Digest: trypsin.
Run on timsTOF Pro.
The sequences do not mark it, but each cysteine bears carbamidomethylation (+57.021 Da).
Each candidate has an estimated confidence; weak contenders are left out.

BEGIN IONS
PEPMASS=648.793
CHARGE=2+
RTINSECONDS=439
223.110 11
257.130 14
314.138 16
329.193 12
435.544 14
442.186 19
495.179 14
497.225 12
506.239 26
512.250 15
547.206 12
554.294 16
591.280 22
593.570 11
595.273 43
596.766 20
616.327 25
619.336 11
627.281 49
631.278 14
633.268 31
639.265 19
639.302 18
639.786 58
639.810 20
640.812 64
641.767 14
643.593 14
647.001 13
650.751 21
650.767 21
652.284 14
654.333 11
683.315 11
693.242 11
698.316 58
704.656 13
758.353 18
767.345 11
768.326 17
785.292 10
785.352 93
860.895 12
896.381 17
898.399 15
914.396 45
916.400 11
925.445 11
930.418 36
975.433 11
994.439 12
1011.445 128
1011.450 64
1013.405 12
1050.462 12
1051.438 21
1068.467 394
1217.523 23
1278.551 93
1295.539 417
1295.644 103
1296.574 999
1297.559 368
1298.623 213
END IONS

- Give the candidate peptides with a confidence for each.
  - DLGPESADNNHK - 0.99

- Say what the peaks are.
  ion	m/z
y9-H2O^2	497.225
y4	512.250
y11^2	591.280
y5	627.281
p-H2O^2	639.786
b7-H2O	652.284
y6	698.316
y7-H2O	767.345
y7-NH3	768.326
y7	785.352
y8-H2O	896.381
y8	914.396
y9	1011.450
b10	1013.405
y10-H2O	1050.462
y10-NH3	1051.438
y10	1068.467
p	1296.574

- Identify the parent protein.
  Ferripyochelin binding protein (Fbp) (Amuc_0768, B2UQ68), residues 146 to 157.

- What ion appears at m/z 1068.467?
  mz=1068.467; ion=y10; description=the last 10 residues (GPESADNNHK), charge 1+